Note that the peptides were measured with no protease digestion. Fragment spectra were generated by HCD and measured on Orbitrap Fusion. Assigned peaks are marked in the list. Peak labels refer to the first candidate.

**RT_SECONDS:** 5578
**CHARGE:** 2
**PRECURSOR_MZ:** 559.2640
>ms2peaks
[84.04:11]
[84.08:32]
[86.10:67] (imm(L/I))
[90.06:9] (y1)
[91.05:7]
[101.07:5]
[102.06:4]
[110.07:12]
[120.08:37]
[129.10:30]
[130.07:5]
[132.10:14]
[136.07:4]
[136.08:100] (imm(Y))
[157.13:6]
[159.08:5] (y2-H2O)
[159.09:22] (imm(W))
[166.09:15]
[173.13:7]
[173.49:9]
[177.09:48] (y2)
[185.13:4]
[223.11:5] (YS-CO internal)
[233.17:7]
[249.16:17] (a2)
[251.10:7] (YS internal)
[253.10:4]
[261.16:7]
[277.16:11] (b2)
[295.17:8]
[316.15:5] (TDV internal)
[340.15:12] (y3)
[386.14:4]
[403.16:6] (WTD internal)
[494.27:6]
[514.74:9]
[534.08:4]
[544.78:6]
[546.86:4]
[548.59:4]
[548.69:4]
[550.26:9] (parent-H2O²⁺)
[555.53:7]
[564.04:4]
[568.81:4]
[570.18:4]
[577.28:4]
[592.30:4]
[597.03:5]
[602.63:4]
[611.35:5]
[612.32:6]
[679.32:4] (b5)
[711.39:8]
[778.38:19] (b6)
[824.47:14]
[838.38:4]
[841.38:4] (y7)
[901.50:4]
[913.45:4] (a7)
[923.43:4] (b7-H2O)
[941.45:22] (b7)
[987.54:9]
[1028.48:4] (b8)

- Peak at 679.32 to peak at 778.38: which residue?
  Measured gap 99.06 versus residue mass 99.07: a match to valine (V).

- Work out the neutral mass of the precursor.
  From (m/z − 1.00728) × 2 we get 1116.513 Da.

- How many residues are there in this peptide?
  It has 9 residues.

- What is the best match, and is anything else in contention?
  YLWTDVYSA
Est. probability: 98%

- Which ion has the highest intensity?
  The signal at m/z 136.08 corresponds to imm(Y), namely the immonium ion of tyrosine.

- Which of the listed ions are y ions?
  y1, y2, y3 and y7.

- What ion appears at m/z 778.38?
  The annotation at m/z 778.38 is b6, which stands for the first 6 residues (YLWTDV), charge 1+.

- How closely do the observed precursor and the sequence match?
  A theoretical m/z of 559.2637 puts the error at +0.6 ppm.